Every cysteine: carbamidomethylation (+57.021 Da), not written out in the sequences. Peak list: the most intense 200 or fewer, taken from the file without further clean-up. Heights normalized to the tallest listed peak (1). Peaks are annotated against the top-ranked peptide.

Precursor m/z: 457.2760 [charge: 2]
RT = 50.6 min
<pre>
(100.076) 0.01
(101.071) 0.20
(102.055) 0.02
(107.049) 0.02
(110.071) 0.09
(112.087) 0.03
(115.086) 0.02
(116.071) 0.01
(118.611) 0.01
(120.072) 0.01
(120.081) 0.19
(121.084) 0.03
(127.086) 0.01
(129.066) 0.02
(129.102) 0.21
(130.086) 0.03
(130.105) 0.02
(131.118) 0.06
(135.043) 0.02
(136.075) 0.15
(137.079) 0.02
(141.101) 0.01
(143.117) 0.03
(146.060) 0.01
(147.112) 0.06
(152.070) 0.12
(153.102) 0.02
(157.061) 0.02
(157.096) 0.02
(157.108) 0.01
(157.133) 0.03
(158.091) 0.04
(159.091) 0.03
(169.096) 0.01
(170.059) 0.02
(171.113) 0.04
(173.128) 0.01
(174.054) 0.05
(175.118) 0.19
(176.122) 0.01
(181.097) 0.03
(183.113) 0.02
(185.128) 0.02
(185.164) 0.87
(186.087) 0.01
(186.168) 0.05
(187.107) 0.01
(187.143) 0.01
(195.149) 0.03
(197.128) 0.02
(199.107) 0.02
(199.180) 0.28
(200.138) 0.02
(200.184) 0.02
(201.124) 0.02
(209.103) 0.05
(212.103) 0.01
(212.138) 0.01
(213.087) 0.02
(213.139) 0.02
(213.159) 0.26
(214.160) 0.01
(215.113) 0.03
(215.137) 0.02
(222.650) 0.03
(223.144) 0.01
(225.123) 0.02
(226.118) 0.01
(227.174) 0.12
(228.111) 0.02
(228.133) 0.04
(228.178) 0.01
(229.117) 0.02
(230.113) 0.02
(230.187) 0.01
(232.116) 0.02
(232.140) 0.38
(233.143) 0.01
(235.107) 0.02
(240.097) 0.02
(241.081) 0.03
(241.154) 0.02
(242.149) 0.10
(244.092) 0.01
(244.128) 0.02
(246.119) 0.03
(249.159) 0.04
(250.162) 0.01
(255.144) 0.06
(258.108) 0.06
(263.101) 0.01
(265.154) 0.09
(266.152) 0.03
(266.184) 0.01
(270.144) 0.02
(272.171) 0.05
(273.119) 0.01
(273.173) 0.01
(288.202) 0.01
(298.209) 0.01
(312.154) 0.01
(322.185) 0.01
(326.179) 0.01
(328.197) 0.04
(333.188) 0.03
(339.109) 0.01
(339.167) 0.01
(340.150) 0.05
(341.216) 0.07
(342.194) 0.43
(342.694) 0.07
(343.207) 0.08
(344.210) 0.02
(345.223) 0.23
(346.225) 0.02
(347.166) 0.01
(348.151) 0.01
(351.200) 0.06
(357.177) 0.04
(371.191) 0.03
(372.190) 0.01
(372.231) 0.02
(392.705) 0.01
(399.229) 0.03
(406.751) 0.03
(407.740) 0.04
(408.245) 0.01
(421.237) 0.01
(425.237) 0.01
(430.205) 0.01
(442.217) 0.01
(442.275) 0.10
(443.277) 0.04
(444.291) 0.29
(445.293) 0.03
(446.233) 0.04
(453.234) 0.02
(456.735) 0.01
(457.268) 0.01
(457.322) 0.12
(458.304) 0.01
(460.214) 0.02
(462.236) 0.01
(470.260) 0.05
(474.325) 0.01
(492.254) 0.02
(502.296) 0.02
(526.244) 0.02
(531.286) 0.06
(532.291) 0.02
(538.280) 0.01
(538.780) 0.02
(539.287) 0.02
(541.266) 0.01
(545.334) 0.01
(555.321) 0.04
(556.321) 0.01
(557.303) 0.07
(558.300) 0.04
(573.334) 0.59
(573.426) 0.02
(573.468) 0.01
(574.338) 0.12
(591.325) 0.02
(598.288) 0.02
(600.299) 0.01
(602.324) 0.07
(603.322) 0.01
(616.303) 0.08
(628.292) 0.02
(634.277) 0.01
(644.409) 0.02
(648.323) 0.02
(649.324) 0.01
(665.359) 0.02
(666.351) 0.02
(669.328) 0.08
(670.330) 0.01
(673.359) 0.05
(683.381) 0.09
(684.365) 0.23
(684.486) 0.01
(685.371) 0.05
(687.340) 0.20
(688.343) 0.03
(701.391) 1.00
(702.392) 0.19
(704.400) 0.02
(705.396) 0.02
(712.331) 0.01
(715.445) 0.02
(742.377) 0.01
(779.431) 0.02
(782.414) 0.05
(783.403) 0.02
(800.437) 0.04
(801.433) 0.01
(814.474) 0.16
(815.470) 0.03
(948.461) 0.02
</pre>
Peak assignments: 175.12 is y1+ +R, 232.14 is y2+ +G, 345.22 is y3+ +L, 444.29 is y4+ +V, 222.65 is y4++, 573.33 is y5+ +E, 701.39 is y6+ +Q, 351.20 is y6++, 814.47 is y7+ +L, 407.74 is y7++, 213.16 is b2+ +VL, 341.22 is b3+ +Q, 470.26 is b4+ +E, 157.11 is y1-H2O+, 158.09 is y1-NH3+, 215.11 is y2-NH3+, 328.20 is y3-NH3+, 555.32 is y5-H2O+, 683.38 is y6-H2O+, 684.37 is y6-NH3+, 342.19 is y6-H2O++, 399.23 is y7-NH3++, 195.15 is b2-H2O+, 453.23 is b4-NH3+, 185.16 is a2+, 143.12 is LG-CO internal, 171.11 is LG internal, 201.12 is EV-CO internal, 229.12 is EV internal, 230.11 is QE-CO internal, 240.10 is QE-H2O internal, 242.15 is LQ internal, 258.11 is QE internal, 339.17 is QEV-H2O internal, 357.18 is QEV internal, 371.19 is LQE internal, 101.07 is immonium Q, 102.06 is immonium E, 112.09 is immonium R-NH3, 176.12 is y1+ iso1, 186.17 is a2+ iso1, 214.16 is b2+ iso1, 233.14 is y2+ iso1, 342.69 is y6-H2O++ iso1, 346.23 is y3+ iso1, 408.25 is y7++ iso1, 445.29 is y4+ iso1, 556.32 is y5-H2O+ iso1, 574.34 is y5+ iso1, 685.37 is y6-NH3+ iso1, 702.39 is y6+ iso1, 815.47 is y7+ iso1
Leading candidate: VLQEVLGR
Conf.: very high, 99%
Also possible: none found
Modified residues: none; Formula: C40H72N12O12; Monoisotopic mass: 912.5393 Da; Mass error: -2.0 ppm; Matched intensity: 57%; Bond coverage: 7 of 7; Measured neutral mass: 912.537 Da; Residues the ladder does not order: none

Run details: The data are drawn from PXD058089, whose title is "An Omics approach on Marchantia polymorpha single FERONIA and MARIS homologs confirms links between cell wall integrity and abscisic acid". Sample species: Marchantia polymorpha. Proteolytic enzyme: trypsin. Instrument: Q Exactive Plus; fragmentation: HCD.